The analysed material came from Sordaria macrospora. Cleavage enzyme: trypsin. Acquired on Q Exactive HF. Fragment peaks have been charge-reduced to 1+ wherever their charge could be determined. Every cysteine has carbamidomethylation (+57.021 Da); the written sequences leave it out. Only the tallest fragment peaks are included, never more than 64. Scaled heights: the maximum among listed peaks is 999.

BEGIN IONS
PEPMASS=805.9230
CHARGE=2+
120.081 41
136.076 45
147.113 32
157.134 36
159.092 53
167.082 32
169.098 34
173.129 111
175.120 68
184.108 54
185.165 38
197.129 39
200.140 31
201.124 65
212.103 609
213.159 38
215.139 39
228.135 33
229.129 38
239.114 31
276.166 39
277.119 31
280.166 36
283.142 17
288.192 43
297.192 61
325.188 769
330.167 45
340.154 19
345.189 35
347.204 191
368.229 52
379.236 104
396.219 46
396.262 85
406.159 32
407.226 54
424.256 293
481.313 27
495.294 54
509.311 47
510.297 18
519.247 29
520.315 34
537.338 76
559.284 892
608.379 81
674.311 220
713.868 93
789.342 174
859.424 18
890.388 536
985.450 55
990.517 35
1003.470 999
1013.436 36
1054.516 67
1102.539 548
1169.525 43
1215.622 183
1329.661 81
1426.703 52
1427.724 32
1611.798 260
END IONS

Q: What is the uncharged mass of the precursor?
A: 1609.831 Da, from (m/z − 1.00728) × 2.

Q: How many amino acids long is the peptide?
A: Residues: 15.

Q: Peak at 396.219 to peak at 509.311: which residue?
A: Subtraction gives 113.092, which matches the residue mass of leucine or isoleucine (L/I) (113.084).

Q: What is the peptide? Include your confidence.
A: IAPNLVLTDDPDATR
Confidence: 99%
Runners-up: none close

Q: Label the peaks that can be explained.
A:
175.120 y_1
276.166 y_2
347.204 y_3
559.284 y_5
674.311 y_6
789.342 y_7
890.388 y_8
1003.470 y_9
1102.539 y_10
1215.622 y_11
1329.661 y_12
1426.703 y_13
713.868 y_13++
396.219 b_4
509.311 b_5
608.379 b_6
985.450 y_9-H2O
157.134 a_2
368.229 a_4
481.313 a_5
169.098 int. AP
184.108 int. PN-CO
185.165 int. LV-CO
197.129 int. LT-H2O
200.140 int. NL-CO
212.103 int. PN
213.159 int. LV
215.139 int. LT
228.135 int. NL
283.142 int. APN
325.188 int. PNL
330.167 int. LTD
424.256 int. PNLV
537.338 int. PNLVL

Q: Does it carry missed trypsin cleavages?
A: The peptide contains none.

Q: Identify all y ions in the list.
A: y1, y2, y3, y5, y6, y7, y8, y9, y10, y11, y12 and y13.

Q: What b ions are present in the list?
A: b4, b5 and b6.